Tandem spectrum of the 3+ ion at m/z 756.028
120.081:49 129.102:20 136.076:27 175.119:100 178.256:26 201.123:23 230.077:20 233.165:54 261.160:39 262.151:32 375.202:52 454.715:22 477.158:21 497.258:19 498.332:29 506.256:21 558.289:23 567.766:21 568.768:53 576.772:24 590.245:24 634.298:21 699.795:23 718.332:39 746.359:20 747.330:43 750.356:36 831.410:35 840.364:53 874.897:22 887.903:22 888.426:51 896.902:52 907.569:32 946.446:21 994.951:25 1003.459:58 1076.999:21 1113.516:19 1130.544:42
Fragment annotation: 120.081: immonium F, 175.119: y1, 230.077: int DN, 233.165: a2, 261.160: b2, 375.202: b3, 506.256: y4, 718.332: y19+++, 750.356: p-NH3+++, 831.410: y7, 840.364: y15++, 887.903: y16-H2O++, 896.902: y16++, 946.446: y17++, 994.951: y18-NH3++, 1003.459: y18++, 1076.999: y19++, 1113.516: y10-NH3, 1130.544: y10
Match: LFNVLGEPIDNQGPVETTER and a calcium ion in place of two protons (+37.947 Da), position not fixed by the fragments, probability 0.90
Observed mass: 2265.062 Da

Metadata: Organism: Moorella thermoacetica ATCC 39073. Conditions of this sample: strain: ATCC 39073. Protein cleavage by trypsin. The spectra come from Orbitrap Fusion Lumos, and fragmentation was by HCD.